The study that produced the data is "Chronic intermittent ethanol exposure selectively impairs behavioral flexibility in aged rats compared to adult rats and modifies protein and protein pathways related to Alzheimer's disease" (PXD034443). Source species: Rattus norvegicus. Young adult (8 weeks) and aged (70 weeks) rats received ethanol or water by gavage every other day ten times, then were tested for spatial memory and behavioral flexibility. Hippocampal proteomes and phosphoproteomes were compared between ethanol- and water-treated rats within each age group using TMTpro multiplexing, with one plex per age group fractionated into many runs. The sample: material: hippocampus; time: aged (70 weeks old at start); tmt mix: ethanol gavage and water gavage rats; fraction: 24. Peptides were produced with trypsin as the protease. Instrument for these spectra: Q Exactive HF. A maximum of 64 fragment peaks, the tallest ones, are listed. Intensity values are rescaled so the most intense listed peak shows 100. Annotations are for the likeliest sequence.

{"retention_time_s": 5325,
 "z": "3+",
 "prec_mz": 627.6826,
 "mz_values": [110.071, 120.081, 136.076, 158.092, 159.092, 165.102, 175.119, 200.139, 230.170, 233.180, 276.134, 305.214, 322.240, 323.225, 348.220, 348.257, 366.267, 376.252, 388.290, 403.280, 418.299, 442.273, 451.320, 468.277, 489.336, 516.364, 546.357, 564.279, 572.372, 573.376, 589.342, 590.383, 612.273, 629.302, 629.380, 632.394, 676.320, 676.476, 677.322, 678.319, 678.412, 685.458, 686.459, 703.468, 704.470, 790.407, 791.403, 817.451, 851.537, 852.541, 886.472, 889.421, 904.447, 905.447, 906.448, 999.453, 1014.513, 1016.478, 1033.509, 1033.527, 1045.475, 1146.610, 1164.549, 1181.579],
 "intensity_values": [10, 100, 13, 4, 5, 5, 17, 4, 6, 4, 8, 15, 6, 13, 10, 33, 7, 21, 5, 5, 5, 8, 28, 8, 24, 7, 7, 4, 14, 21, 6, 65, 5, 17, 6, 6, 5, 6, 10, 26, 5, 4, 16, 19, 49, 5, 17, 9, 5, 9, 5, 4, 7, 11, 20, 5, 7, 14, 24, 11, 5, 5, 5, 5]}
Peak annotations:
- 175.119: y1 +R
- 676.320: y5
- 376.252: b1 +[+304.2071]-A
- 489.336: b2 +L
- 590.383: b3 +T
- 703.468: b4 +L
- 158.092: y1-NH3
- 572.372: b3-H2O
- 685.458: b4-H2O
- 348.257: a1
- 120.081: imm(F)
- 305.214: tag ion
Assignment: [+304.2071]-ALTLFQNINNC[+57.0215]LR (prob. 0.99)
Formula: C76[13C]7H138N22[15N]2O23S; Error: -0.2 ppm; Matched intensity: 39%; Bonds covered: 6 of 12; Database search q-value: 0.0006; Measured neutral mass: 1880.026 Da; Order not fixed by the main ion series: F5-I8, N9-L12